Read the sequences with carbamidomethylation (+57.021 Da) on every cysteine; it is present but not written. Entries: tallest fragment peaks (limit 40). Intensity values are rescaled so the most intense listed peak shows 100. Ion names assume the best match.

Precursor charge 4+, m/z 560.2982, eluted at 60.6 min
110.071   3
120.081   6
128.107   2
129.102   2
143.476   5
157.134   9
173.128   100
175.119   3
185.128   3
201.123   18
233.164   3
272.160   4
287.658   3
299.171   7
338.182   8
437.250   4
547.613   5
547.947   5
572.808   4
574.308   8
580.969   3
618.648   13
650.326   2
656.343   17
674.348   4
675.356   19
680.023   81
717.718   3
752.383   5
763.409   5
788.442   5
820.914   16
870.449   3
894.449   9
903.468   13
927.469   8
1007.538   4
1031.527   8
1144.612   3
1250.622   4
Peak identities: {"175.119": "y(1)+ +R", "338.182": "y(2)+ +Y", "437.250": "y(3)+ +V", "574.308": "y(4)+ +H", "287.658": "y(4)++", "675.356": "y(5)+ +T", "788.442": "y(6)+ +I", "903.468": "y(7)+ +D", "1031.527": "y(8)+ +Q", "1144.612": "y(9)+ +L", "572.808": "y(9)++", "752.383": "y(12)++ +DLM", "820.914": "y(13)++ +H", "547.613": "y(13)+++", "870.449": "y(14)++ +V", "927.469": "y(15)++ +N", "618.648": "y(15)+++", "656.343": "y(16)+++ +I", "680.023": "y(17)+++ +A", "717.718": "y(18)+++ +L", "201.123": "b(2)+ +SL", "272.160": "b(3)+ +A", "173.128": "a(2)+", "157.134": "int. LA-CO", "185.128": "int. LA", "299.171": "int. AIN", "110.071": "imm H", "547.947": "y(13)+++ iso1"}
Hits:
#1 SLAINVHDLMLQDITHVYR 0.99
Mods: none
Molecular formula: C99H160N28O29S
Calculated monoisotopic mass: 2237.1627 Da
Precursor error: +0.5 ppm
Intensity explained: 88%
Bond coverage: 16 of 18
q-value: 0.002
From protein: Condensin complex subunit 1 (dpy-28, Q9U2M1)
Location: 367-385
Protein's organism: Caenorhabditis elegans
Precursor neutral mass: 2237.164 Da
Specificity: one end was not made by the enzyme

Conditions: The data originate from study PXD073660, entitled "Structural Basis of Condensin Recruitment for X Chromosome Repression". Species of origin: Caenorhabditis elegans. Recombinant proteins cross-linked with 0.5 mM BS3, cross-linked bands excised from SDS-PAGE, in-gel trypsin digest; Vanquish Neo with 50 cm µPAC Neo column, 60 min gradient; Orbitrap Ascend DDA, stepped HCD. Sample details: treatment: BS3 cross-linking; dose: 0.5 mM BS3; extract: in-gel trypsin digest of cross-linked bands. Enzyme used for proteolysis: trypsin. Acquisition was done on Orbitrap Ascend.